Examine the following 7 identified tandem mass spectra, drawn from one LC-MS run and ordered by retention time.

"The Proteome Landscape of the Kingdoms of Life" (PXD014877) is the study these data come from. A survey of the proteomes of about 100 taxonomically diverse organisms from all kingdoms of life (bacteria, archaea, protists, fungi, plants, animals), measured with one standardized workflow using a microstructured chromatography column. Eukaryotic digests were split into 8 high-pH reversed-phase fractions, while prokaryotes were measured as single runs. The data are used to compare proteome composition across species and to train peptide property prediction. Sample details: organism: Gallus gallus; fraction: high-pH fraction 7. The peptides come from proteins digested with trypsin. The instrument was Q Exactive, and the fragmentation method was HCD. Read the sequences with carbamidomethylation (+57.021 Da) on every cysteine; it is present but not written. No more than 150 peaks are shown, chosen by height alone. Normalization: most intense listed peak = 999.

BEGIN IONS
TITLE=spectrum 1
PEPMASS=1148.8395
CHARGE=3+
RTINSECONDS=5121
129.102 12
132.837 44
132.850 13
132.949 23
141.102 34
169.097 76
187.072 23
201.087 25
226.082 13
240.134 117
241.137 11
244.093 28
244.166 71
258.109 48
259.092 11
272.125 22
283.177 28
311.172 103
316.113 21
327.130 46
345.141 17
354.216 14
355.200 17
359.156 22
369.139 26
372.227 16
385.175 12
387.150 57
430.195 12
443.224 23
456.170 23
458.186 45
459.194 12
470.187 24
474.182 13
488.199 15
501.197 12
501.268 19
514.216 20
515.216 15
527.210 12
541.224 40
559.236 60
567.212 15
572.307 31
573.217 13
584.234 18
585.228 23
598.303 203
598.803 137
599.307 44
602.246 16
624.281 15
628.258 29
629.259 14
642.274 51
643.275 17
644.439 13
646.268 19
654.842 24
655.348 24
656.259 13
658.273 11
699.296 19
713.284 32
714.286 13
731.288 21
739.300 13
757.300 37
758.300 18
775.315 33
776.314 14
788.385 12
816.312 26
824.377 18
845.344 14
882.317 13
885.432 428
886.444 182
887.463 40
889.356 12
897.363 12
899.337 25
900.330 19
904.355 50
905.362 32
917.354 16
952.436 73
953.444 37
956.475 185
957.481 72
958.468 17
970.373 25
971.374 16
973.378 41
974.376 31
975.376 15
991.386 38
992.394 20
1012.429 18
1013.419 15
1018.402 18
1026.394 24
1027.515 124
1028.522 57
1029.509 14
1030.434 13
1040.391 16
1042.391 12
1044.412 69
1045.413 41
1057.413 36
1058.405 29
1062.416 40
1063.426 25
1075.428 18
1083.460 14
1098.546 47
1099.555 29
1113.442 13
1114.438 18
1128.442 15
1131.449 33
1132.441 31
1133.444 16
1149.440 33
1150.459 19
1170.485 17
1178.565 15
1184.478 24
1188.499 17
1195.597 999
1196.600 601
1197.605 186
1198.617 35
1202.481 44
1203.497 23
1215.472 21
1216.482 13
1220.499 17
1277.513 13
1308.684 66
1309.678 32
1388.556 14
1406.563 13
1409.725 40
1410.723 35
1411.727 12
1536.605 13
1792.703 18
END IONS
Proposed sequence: ADAEATSEESASAGEEQENETLPAAAPSEAEQPK (confidence 0.99)
Molecular formula: C139H218N38O64
Source protein: Heterochromatin protein 1-binding protein 3 (HP1BP3, Q5ZM33)
Interpreted peaks: 129.10 y1-H2O, 141.10 internal-PA-CO, 169.10 internal-PA, 187.07 b2, 201.09 internal-AE, 226.08 internal-EN-H2O, 240.13 internal-PAA, 241.14 internal-PAA isotope, 244.09 internal-EN, 244.17 y2, 258.11 b3, 259.09 internal-EE, 272.13 internal-AEA, 311.17 internal-PAAA, 316.11 internal-DAE, 327.13 internal-NET-H2O, 345.14 internal-NET, 354.22 y3-H2O, 355.20 y3-NH3, 359.16 a4, 369.14 b4-H2O, 372.23 y3, 385.18 internal-APSE, 387.15 b4, 430.20 a5, 443.22 y8 2+, 458.19 b5, 459.19 b5 isotope, 474.18 internal-ENET, 501.20 internal-EQEN, 501.27 y4, 514.22 internal-PSEAE, 541.22 b6-H2O, 559.24 b6, 572.31 y5, 598.30 y12 2+, 598.80 y12 2+ isotope, 599.31 y12 2+ 2nd isotope, 628.26 b7-H2O, 629.26 b7-H2O isotope, 642.27 internal-PSEAEQ, 643.28 internal-PSEAEQ isotope, 646.27 b7, 654.84 y13 2+, 655.35 y13 2+ isotope, 757.30 b8-H2O, 758.30 b8-H2O isotope, 775.32 b8, 776.31 b8 isotope, 788.39 y7, 885.43 y8, 904.36 b9, 905.36 b9 isotope, 956.48 y9, 957.48 y9 isotope, 973.38 b10-H2O, 974.38 b10-H2O isotope, 975.38 b10-H2O 2nd isotope, 991.39 b10, 992.39 b10 isotope, 1027.52 y10, 1028.52 y10 isotope, 1044.41 b11-H2O, 1045.41 b11-H2O isotope, 1062.42 b11, 1063.43 b11 isotope, 1098.55 y11, 1099.56 y11 isotope, 1131.45 b12-H2O, 1178.57 y12-NH3, 1195.60 y12, 1196.60 y12 isotope, 1197.61 y12 2nd isotope, 1198.62 y12 3rd isotope, 1202.48 b13-H2O, 1220.50 b13, 1277.51 b14, 1308.68 y13, 1309.68 y13 isotope, 1388.56 b15-H2O, 1406.56 b15, 1409.73 y14, 1410.72 y14 isotope, 1411.73 y14 2nd isotope, 1792.70 b18

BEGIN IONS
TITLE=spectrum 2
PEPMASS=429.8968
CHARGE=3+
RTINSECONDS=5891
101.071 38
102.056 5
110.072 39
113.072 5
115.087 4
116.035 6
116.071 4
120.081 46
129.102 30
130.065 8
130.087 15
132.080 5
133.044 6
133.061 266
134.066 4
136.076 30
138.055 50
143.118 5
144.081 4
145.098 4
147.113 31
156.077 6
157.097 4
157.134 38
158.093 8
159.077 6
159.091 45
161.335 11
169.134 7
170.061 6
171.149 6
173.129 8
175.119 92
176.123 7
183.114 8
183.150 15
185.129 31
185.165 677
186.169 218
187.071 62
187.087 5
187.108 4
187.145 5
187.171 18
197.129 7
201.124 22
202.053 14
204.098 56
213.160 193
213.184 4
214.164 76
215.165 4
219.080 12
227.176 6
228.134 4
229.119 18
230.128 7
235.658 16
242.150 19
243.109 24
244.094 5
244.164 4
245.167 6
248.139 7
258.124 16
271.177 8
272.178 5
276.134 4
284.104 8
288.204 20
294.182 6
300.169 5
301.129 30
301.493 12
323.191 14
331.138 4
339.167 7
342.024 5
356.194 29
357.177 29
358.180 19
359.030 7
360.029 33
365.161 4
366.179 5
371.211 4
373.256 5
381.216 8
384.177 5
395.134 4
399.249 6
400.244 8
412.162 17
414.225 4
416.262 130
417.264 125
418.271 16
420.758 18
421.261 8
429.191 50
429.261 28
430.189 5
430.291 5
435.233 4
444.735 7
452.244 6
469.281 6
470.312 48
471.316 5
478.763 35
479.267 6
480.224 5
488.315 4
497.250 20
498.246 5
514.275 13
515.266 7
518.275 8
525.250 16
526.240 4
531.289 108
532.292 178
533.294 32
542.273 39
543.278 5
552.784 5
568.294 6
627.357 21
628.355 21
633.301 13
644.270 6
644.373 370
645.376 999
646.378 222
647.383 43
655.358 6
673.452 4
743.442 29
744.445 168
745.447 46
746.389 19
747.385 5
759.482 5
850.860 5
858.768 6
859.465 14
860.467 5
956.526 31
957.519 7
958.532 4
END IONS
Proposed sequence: LAM(ox)PLLDHSFK (confidence 0.90)
Molecular formula: C59H94N14O16S
Source protein: Fanconi anemia group D2 protein (FANCD2, Q68Y81)
Interpreted peaks: 110.07 immonium H, 120.08 immonium F, 129.10 y1-H2O, 130.09 y1-NH3, 147.11 y1, 157.13 a2, 185.13 b2, 294.18 y2, 381.22 y3, 478.76 y8 2+, 479.27 y8 2+ isotope, 518.28 y4, 633.30 y5, 746.39 y6, 859.47 y7, 860.47 y7 isotope, 956.53 y8

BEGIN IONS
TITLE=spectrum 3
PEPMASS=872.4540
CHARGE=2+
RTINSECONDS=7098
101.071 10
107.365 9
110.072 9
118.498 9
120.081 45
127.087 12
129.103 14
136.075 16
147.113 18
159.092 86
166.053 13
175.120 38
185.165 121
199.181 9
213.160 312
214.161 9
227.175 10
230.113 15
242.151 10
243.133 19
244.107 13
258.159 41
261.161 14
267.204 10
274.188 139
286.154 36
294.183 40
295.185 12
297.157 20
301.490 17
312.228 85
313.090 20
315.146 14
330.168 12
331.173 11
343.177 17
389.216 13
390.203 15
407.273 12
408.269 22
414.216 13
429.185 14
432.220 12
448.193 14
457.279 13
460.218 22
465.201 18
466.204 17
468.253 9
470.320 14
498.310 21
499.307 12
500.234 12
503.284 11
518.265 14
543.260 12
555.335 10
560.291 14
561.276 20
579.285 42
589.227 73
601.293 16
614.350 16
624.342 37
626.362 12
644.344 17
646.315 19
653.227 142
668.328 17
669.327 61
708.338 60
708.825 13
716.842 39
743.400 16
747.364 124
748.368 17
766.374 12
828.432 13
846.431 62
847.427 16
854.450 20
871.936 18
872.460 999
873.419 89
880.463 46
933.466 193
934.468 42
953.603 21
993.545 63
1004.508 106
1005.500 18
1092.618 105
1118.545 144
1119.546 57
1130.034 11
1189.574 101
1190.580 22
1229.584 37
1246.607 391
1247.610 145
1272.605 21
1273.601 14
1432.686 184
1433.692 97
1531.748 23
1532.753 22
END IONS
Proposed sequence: LVVWGANASVTQEDVR (confidence 0.99)
Molecular formula: C76H122N22O25
Source protein: Biphenyl hydrolase like (BPHL, A0A8V0Y974)
Interpreted peaks: 101.07 immonium Q, 159.09 immonium W, 175.12 y1, 185.17 a2, 213.16 b2, 214.16 b2 isotope, 230.11 internal-TQ, 244.11 internal-WG, 258.16 internal-VW-CO, 274.19 y2, 286.15 internal-VW, 312.23 b3, 315.15 internal-WGA, 343.18 internal-VWG, 389.22 y3, 414.22 internal-VWGA, 498.31 b4, 518.27 y4, 555.34 b5, 626.36 b6, 646.32 y5, 708.34 y13-NH3 2+, 716.84 y13 2+, 747.36 y6, 748.37 y6 isotope, 766.37 y14 2+, 828.43 y7-H2O, 846.43 y7, 847.43 y7 isotope, 872.46 parent 2+, 880.46 b9-H2O, 933.47 y8, 934.47 y8 isotope, 1004.51 y9, 1118.55 y10, 1119.55 y10 isotope, 1189.57 y11, 1190.58 y11 isotope, 1229.58 y12-NH3, 1246.61 y12, 1247.61 y12 isotope, 1432.69 y13, 1433.69 y13 isotope, 1531.75 y14, 1532.75 y14 isotope

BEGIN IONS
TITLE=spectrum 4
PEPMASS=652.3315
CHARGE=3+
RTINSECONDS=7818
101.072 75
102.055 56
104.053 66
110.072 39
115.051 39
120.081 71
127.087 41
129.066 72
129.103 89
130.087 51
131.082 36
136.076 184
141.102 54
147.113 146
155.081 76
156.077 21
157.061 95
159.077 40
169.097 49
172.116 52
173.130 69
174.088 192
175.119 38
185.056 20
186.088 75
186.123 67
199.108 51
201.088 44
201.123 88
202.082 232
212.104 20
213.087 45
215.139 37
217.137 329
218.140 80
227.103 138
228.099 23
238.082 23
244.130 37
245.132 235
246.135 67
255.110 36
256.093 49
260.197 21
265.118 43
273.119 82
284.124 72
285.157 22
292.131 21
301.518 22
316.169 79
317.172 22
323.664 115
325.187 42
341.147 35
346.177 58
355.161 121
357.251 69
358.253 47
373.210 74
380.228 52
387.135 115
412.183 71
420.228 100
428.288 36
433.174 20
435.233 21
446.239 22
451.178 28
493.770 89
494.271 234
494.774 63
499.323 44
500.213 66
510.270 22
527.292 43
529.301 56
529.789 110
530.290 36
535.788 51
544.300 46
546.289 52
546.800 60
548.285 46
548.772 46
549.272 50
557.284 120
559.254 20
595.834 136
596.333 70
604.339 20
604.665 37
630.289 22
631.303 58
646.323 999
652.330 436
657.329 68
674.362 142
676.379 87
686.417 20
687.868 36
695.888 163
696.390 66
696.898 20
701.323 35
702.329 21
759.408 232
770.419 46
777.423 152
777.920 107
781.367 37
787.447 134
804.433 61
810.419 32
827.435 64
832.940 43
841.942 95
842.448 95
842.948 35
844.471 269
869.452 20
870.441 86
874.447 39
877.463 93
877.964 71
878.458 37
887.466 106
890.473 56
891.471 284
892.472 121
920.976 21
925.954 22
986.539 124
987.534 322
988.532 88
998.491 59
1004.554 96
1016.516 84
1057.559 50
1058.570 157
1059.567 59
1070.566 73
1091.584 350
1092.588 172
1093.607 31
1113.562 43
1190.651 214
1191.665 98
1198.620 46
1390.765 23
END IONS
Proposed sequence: NSAEYSIVSISQFRPEK (confidence 0.99)
Molecular formula: C86H135N23O29
Source protein: GDP-Man:Man(3)GlcNAc(2)-PP-Dol alpha-1,2-mannosyltransferase (ALG11, A0A8V0X5Y1)
Interpreted peaks: 101.07 immonium Q, 102.06 immonium E, 120.08 immonium F, 129.10 y1-H2O, 130.09 y1-NH3, 131.08 internal-SA-CO, 136.08 immonium Y, 147.11 y1, 159.08 internal-SA, 173.13 internal-SI-CO, 174.09 a2, 185.06 b2-NH3, 199.11 internal-PE-CO, 201.09 internal-AE, 201.12 internal-SI, 202.08 b2, 227.10 internal-PE, 255.11 b3-H2O, 256.09 b3-NH3, 273.12 b3, 373.21 y3, 446.24 y7 2+, 493.77 y8-H2O 2+, 494.27 y8-NH3 2+, 494.77 y8-NH3 2+ isotope, 529.30 y4, 546.29 y9 2+, 595.83 y10 2+, 596.33 y10 2+ isotope, 646.32 parent-H2O 3+, 652.33 parent 3+, 676.38 y5, 695.89 y12 2+, 696.39 y12 2+ isotope, 696.90 y12 2+ 2nd isotope, 777.42 y13 2+, 777.92 y13 2+ isotope, 804.43 y6, 832.94 y14-H2O 2+, 841.94 y14 2+, 842.45 y14 2+ isotope, 842.95 y14 2+ 2nd isotope, 874.45 y7-NH3, 877.46 y15 2+, 877.96 y15 2+ isotope, 878.46 y15 2+ 2nd isotope, 891.47 y7, 892.47 y7 isotope, 920.98 y16 2+, 986.54 y8-H2O, 987.53 y8-NH3, 988.53 y8-NH3 isotope, 1004.55 y8, 1091.58 y9, 1092.59 y9 isotope, 1190.65 y10, 1390.77 y12

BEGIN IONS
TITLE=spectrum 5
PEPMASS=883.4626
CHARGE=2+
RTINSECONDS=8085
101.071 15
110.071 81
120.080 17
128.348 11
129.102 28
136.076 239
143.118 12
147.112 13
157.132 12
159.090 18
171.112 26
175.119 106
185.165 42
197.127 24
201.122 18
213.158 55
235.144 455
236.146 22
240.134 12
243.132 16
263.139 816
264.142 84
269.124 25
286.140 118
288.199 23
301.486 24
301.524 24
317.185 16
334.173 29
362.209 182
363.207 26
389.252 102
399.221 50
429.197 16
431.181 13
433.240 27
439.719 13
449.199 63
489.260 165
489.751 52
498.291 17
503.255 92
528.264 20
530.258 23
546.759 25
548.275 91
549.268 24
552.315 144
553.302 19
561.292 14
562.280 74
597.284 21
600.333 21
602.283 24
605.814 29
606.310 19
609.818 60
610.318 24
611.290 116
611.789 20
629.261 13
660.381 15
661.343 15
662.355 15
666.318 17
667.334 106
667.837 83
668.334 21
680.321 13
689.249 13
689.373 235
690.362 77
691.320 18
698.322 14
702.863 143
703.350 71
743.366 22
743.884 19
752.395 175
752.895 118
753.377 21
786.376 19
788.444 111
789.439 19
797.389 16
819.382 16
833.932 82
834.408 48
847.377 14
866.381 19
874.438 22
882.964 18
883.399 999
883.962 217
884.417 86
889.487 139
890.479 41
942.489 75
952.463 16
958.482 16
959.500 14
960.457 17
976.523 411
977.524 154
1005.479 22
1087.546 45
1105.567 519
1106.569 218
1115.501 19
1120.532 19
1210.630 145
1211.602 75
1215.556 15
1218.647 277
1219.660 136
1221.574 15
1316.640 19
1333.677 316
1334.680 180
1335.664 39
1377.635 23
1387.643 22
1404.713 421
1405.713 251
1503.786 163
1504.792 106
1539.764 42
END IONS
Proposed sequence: VYVADLESTVHYTLR (confidence 0.99)
Molecular formula: C80H124N20O25
Source protein: Sulfhydryl oxidase 1 (QSOX1, Q8JGM4)
Interpreted peaks: 110.07 immonium H, 136.08 immonium Y, 143.12 internal-VA-CO, 171.11 internal-VA, 175.12 y1, 201.12 internal-TV, 235.14 a2, 236.15 a2 isotope, 243.13 internal-LE, 263.14 b2, 264.14 b2 isotope, 286.14 internal-VAD, 288.20 y2, 362.21 b3, 389.25 y3, 429.20 internal-ADLE, 433.24 b4, 530.26 b5-H2O, 548.28 b5, 552.32 y4, 609.82 y10 2+, 610.32 y10 2+ isotope, 661.34 b6, 667.33 y11 2+, 667.84 y11 2+ isotope, 668.33 y11 2+ 2nd isotope, 680.32 b12-H2O 2+, 689.37 y5, 702.86 y12 2+, 743.88 y13-NH3 2+, 752.40 y13 2+, 752.90 y13 2+ isotope, 788.44 y6, 833.93 y14 2+, 889.49 y7, 959.50 y8-NH3, 960.46 b9-H2O, 976.52 y8, 977.52 y8 isotope, 1087.55 y9-H2O, 1105.57 y9, 1106.57 y9 isotope, 1218.65 y10, 1219.66 y10 isotope, 1316.64 y11-NH3, 1333.68 y11, 1334.68 y11 isotope, 1404.71 y12, 1405.71 y12 isotope, 1503.79 y13, 1504.79 y13 isotope

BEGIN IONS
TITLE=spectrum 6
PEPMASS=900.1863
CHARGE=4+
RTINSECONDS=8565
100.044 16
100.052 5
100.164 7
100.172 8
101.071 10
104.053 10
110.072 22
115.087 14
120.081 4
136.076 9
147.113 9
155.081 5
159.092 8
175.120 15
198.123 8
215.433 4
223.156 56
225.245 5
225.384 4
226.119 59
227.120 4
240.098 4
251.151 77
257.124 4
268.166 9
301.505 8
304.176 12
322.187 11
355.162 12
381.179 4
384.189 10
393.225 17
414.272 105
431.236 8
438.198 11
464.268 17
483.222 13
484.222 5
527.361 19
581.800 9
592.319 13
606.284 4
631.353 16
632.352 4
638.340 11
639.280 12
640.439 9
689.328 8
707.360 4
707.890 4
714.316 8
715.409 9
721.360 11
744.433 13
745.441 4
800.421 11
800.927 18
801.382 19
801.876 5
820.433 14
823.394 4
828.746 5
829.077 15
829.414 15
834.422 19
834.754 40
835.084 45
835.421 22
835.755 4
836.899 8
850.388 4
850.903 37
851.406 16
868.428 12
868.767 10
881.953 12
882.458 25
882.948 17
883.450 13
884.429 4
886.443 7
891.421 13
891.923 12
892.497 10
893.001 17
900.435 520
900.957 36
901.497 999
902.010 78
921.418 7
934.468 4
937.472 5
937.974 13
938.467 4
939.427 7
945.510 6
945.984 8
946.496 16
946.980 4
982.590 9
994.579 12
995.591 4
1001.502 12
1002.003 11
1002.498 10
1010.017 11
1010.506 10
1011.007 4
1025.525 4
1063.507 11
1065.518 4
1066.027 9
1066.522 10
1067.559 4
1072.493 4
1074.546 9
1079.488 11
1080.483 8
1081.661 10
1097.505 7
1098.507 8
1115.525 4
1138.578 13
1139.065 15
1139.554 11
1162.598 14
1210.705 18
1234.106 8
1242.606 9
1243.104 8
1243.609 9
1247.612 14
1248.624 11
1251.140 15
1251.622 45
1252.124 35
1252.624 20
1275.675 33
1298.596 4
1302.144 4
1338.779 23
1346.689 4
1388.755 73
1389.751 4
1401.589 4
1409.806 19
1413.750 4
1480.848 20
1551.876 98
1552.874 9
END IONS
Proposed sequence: GTPQPDPATMTPQEQQQYWYQQHLLSLQQR (confidence 0.90)
Molecular formula: C158H237N45O50S
Source protein: YLP motif-containing protein 1 (YLPM1, A0A8V0XWJ5)
Interpreted peaks: 101.07 immonium Q, 104.05 immonium M, 110.07 immonium H, 136.08 immonium Y, 159.09 immonium W, 175.12 y1, 384.19 b4, 431.24 y3, 631.35 y5, 632.35 y5 isotope, 744.43 y6, 745.44 y6 isotope, 800.42 y12 2+, 800.93 y12 2+ isotope, 834.42 y19 3+, 834.75 y19 3+ isotope, 835.08 y19 3+ 2nd isotope, 835.42 y19 3+ 3rd isotope, 881.95 y13 2+, 882.46 y13 2+ isotope, 937.47 y14-NH3 2+, 945.98 y14 2+, 994.58 y8, 995.59 y8 isotope, 1001.50 y24 3+, 1010.02 y15 2+, 1065.52 y16-NH3 2+, 1066.03 y16-NH3 2+ isotope, 1066.52 y16-NH3 2+ 2nd isotope, 1079.49 b11-H2O, 1080.48 b11-H2O isotope, 1097.51 b11, 1098.51 b11 isotope, 1138.58 y17 2+, 1242.61 y19-NH3 2+, 1243.10 y19-NH3 2+ isotope, 1243.61 y19-NH3 2+ 2nd isotope, 1251.14 y19 2+, 1413.75 y11

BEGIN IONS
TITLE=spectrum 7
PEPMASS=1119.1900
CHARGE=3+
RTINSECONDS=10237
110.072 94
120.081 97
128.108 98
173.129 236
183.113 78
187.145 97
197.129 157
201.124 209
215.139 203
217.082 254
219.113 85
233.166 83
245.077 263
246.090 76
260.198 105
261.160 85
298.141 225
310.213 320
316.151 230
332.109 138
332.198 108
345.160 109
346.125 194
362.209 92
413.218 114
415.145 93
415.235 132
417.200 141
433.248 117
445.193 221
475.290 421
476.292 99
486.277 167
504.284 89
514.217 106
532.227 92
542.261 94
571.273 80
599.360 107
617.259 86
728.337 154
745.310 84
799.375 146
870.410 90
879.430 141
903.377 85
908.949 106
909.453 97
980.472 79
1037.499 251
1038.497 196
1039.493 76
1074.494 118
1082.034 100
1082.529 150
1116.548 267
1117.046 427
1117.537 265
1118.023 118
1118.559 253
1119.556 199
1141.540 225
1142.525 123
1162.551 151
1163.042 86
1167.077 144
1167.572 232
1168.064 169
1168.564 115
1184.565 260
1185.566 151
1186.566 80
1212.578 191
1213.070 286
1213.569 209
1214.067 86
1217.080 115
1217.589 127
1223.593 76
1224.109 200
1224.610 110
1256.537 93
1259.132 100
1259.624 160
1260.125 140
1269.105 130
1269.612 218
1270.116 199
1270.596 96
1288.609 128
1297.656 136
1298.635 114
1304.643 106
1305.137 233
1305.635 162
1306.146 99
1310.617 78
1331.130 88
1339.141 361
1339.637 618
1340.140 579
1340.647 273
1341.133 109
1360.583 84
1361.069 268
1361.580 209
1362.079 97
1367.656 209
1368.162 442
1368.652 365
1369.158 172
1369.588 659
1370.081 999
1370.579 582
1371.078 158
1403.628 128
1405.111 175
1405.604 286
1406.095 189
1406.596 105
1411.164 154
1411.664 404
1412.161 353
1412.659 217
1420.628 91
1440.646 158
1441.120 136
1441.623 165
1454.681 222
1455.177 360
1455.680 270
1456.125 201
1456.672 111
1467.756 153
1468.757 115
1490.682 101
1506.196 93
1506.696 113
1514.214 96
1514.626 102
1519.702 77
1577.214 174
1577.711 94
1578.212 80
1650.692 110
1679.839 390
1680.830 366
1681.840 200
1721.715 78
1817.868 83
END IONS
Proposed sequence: NMVTQYWPDREPPPGEAVFPFNIHENDR (confidence 0.90)
Molecular formula: C151H215N41O45S
Source protein: Importin 8 (IPO8, A0A8V0YKZ3)
Interpreted peaks: 110.07 immonium H, 120.08 immonium F, 246.09 b2, 345.16 b3, 571.27 y9 2+, 1037.50 y26 3+, 1141.54 y9, 1217.08 y21 2+, 1217.59 y21 2+ isotope, 1270.60 y10-H2O, 1288.61 y10, 1403.63 b11-NH3, 1420.63 b11, 1506.20 y25 2+, 1506.70 y25 2+ isotope